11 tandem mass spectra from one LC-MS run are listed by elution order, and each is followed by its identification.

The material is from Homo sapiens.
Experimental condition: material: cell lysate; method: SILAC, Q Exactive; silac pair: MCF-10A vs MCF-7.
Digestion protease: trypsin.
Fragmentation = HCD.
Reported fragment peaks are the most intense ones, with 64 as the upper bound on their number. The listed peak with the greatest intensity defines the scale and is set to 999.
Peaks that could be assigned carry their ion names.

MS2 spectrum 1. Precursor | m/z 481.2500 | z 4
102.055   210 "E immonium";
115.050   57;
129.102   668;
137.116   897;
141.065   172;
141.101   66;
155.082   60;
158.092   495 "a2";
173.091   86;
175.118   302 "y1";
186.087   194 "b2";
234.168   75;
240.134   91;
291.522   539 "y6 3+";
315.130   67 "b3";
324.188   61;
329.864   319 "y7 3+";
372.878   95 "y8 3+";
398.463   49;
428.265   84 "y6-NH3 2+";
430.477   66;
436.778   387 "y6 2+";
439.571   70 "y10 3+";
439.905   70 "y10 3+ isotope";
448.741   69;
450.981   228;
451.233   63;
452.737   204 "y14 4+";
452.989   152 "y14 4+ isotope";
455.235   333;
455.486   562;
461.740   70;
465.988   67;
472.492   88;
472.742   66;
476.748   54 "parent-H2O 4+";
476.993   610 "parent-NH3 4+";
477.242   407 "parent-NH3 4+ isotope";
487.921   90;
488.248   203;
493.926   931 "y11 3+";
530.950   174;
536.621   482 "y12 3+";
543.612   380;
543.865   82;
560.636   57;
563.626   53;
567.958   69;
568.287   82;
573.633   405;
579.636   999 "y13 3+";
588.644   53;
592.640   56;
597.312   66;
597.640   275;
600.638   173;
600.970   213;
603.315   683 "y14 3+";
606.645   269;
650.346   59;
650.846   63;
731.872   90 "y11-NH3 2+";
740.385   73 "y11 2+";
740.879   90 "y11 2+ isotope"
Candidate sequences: {"NAEKYAEEDRRKKER": 0.99}
Monoisotopic mass: 1920.9766 Da
Mass error: -3.0 ppm
Matched intensity: 53%
Organism: Homo sapiens
Neutral mass: 1920.971 Da

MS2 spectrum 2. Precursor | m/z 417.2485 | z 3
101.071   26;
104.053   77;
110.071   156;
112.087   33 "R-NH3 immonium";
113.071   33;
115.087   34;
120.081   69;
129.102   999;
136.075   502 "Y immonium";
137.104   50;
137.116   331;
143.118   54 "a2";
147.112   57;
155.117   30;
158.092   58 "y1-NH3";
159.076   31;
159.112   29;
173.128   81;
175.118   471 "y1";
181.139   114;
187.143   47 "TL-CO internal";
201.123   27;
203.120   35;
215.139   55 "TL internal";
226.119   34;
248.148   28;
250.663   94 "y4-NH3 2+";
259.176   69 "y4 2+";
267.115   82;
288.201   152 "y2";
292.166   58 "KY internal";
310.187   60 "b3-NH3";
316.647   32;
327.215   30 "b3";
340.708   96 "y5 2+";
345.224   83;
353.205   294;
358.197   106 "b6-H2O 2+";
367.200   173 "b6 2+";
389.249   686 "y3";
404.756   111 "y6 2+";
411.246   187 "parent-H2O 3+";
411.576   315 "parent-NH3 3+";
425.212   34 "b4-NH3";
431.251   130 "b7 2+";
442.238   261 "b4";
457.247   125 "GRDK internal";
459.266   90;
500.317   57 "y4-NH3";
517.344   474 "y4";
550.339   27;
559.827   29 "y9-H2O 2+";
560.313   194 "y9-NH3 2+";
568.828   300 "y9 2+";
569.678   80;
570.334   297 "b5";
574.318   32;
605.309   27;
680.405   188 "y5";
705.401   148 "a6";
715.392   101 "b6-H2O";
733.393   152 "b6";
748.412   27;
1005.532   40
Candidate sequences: {"LGRDKYKTLR": 0.99}
Monoisotopic mass: 1248.7303 Da
Mass error: -5.3 ppm
Matched intensity: 66%
Organism: Homo sapiens
Neutral mass: 1248.724 Da

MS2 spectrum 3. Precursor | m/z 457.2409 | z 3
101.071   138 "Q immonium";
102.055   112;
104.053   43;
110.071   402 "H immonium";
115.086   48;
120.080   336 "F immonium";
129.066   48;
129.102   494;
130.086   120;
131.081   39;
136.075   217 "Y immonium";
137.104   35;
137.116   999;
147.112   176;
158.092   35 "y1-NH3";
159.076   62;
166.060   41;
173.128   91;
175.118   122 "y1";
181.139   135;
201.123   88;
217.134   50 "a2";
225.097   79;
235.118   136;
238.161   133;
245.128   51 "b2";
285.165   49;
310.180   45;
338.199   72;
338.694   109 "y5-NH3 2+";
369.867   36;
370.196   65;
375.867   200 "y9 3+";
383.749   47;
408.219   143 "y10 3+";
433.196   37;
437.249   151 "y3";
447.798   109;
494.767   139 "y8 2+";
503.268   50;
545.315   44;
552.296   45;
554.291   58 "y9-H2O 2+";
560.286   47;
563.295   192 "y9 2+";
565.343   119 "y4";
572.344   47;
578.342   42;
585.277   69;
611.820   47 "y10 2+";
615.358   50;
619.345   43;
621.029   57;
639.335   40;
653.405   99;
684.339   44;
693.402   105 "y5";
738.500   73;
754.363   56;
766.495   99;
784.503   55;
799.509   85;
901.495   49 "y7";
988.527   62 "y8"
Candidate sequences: {"FPHSAHQKYVR": 0.99}
Monoisotopic mass: 1368.7051 Da
Mass error: -3.1 ppm
Matched intensity: 38%
Organism: Homo sapiens
Neutral mass: 1368.701 Da

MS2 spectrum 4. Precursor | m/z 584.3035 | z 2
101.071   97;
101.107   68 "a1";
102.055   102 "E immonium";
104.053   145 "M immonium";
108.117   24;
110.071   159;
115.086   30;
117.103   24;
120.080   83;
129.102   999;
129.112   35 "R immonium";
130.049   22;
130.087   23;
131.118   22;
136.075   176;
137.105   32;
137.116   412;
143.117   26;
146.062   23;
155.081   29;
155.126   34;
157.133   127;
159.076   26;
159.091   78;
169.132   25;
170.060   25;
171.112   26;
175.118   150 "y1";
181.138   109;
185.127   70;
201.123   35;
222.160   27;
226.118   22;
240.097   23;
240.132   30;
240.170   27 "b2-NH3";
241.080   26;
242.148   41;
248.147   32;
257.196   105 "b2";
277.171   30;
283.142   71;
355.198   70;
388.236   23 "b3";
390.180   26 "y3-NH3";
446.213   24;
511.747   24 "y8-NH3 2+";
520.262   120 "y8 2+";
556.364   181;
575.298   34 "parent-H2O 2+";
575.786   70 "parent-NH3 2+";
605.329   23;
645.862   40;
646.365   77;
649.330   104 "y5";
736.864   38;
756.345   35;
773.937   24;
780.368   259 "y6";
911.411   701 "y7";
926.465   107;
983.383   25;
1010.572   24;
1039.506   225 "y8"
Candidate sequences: {"KKMMEIMTR": 0.99}
Monoisotopic mass: 1166.5974 Da
Mass error: -4.2 ppm
Matched intensity: 37%
Organism: Homo sapiens
Neutral mass: 1166.592 Da

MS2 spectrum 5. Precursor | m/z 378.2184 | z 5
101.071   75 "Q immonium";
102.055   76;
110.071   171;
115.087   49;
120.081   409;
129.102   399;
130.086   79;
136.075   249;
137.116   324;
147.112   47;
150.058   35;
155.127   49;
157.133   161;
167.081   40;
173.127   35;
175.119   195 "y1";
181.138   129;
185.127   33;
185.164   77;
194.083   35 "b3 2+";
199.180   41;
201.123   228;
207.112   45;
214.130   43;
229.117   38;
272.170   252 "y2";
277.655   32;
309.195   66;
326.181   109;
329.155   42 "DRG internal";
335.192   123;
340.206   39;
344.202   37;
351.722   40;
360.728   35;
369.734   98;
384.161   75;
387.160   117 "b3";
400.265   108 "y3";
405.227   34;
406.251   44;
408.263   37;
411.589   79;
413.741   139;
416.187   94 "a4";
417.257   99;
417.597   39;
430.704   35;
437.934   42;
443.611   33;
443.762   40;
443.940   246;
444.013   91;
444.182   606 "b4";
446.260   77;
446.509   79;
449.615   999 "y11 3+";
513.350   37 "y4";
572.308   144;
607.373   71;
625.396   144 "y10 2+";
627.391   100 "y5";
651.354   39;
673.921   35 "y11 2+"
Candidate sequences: {"DDRGPPQRPKLNLKPR": 0.99}
Monoisotopic mass: 1886.0599 Da
Mass error: -2.2 ppm
Matched intensity: 37%
Organism: Homo sapiens
Neutral mass: 1886.056 Da

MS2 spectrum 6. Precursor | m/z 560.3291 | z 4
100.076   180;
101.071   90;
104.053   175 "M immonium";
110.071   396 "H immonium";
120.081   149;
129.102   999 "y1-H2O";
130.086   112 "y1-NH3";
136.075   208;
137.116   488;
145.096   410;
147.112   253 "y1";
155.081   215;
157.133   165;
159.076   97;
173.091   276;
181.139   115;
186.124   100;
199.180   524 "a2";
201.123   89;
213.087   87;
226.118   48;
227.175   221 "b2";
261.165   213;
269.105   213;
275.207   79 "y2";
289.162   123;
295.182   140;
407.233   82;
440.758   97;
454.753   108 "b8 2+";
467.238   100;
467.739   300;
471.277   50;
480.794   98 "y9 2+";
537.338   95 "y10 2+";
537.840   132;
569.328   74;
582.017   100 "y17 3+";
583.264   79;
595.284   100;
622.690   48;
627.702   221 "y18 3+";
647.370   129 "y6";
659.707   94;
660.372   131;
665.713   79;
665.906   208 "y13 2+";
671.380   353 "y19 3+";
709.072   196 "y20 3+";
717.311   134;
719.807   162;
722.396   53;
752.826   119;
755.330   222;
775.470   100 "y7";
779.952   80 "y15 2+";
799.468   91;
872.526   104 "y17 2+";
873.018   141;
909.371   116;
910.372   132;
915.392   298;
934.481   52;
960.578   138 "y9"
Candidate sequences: {"LLMHGKEVGSIIGKKGESVKK": 0.99}
Monoisotopic mass: 2237.2930 Da
Mass error: -2.5 ppm
Matched intensity: 43%
Organism: Homo sapiens
Neutral mass: 2237.287 Da

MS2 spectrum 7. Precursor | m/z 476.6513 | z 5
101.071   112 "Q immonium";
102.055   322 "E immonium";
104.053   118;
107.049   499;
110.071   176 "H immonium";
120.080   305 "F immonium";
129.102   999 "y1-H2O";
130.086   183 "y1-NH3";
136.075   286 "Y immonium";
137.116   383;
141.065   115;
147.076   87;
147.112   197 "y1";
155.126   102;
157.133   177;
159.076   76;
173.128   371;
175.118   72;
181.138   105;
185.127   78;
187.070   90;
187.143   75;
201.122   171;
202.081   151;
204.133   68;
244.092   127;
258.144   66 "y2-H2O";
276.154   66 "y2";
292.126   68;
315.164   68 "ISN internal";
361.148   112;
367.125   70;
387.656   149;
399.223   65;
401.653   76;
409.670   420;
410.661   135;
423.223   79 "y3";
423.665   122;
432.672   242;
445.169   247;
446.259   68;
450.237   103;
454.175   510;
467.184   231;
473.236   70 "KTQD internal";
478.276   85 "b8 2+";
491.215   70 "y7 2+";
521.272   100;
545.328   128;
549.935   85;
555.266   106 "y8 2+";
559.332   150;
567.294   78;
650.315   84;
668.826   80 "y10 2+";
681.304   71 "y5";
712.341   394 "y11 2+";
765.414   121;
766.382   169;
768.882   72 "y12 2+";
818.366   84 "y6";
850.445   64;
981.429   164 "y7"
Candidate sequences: {"IKKTQDQISNIKYHEEFEK selected as M+1": 0.90}
Monoisotopic mass: 2377.2278 Da
Matched intensity: 39%
Organism: Homo sapiens
Neutral mass: 2378.220 Da (M+1 peak)

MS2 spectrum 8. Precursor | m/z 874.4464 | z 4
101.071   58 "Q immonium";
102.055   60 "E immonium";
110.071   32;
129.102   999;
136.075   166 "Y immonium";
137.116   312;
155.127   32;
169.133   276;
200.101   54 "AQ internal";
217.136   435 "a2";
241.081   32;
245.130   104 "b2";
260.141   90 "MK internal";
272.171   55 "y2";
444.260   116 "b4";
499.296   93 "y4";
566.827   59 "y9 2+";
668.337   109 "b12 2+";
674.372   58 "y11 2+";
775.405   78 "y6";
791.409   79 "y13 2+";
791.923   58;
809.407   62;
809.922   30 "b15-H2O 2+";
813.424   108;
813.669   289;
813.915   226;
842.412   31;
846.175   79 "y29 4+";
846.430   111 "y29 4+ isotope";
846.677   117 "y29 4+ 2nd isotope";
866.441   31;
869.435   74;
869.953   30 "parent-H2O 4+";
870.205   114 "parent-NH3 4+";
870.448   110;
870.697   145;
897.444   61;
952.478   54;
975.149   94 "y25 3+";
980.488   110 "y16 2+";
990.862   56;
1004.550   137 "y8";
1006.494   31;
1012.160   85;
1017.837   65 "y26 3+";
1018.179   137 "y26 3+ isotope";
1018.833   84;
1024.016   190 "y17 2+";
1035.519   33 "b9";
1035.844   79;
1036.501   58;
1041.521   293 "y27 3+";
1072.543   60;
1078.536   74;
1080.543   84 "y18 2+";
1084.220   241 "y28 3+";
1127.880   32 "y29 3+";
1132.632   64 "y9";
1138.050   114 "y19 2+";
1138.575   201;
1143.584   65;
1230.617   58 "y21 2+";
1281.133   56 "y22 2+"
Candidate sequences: {"IMKAQAYQTGKDISTNYYASQKKTFEINPR": 0.99}
Monoisotopic mass: 3493.7664 Da
Mass error: -2.8 ppm
Matched intensity: 51%
Organism: Homo sapiens
Neutral mass: 3493.756 Da

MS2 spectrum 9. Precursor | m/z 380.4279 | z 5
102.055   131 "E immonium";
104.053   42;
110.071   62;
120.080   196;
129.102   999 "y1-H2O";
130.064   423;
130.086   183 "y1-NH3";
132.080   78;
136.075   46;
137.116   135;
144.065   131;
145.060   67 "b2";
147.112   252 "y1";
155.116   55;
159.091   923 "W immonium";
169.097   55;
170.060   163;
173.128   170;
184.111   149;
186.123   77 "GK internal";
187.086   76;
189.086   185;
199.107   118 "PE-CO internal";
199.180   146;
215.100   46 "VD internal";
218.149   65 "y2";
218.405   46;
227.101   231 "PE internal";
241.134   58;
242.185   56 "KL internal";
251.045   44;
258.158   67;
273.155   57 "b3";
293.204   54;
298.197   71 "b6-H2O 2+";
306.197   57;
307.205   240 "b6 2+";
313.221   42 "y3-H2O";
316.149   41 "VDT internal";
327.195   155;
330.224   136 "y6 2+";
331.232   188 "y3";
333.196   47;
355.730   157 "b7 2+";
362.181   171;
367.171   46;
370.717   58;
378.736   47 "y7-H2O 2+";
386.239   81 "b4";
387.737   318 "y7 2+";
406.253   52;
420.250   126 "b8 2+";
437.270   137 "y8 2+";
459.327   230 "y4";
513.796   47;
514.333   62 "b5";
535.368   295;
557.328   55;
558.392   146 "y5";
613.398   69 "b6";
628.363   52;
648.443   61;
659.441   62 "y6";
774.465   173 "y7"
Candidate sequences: {"SGKLKVPEWVDTVKLAK": 0.99}
Monoisotopic mass: 1897.1037 Da
Mass error: -0.3 ppm
Matched intensity: 61%
Organism: Homo sapiens
Neutral mass: 1897.103 Da

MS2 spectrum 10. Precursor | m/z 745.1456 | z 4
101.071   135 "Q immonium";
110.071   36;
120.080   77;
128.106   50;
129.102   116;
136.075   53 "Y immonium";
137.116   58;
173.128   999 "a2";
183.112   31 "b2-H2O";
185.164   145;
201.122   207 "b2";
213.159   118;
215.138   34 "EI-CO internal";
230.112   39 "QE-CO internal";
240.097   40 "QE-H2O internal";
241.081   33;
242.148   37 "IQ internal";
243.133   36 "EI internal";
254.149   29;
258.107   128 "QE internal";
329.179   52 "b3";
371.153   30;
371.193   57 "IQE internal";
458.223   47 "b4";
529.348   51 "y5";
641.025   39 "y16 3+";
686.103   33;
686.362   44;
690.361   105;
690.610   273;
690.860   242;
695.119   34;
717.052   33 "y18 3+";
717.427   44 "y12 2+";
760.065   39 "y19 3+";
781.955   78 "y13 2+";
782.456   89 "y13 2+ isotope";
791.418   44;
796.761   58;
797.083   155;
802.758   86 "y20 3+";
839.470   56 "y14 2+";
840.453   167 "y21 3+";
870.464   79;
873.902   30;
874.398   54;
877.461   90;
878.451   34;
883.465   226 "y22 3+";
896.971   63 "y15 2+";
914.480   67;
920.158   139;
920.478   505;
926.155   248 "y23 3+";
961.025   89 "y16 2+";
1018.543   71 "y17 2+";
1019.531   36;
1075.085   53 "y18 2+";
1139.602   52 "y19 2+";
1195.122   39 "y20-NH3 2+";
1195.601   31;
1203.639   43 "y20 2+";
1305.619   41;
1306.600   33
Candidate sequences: {"SIQEIQELDKDDESLRKYKEALLGR selected as M+1": 0.90}
Monoisotopic mass: 2975.5564 Da
Matched intensity: 55%
Organism: Homo sapiens
Neutral mass: 2976.553 Da (M+1 peak)

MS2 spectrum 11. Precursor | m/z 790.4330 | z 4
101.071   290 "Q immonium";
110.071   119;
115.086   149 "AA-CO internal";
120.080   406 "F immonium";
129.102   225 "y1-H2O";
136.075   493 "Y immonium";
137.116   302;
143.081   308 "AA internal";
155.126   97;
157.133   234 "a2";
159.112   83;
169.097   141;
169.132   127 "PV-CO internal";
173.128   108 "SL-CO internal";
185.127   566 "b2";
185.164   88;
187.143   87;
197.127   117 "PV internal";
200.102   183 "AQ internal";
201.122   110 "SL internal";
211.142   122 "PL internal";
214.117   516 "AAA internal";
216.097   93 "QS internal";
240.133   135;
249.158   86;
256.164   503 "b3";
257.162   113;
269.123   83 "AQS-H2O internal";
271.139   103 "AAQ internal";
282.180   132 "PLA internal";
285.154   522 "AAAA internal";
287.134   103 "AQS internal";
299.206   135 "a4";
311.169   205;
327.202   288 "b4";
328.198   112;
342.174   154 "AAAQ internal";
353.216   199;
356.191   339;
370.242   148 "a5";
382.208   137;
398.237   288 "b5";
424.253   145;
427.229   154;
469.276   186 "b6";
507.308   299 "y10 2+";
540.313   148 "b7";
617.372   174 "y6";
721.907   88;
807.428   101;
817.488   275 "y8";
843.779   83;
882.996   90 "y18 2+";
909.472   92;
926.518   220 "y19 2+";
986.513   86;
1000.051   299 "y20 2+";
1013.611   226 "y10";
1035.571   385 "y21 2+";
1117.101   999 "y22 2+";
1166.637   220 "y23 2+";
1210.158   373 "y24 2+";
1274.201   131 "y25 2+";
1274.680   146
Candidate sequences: {"LAAAAAAAQSVYAFSARPLAGGEPVSLGSLRGK selected as M+1": 0.90}
Monoisotopic mass: 3156.7044 Da
Matched intensity: 77%
Organism: Homo sapiens
Neutral mass: 3157.703 Da (M+1 peak)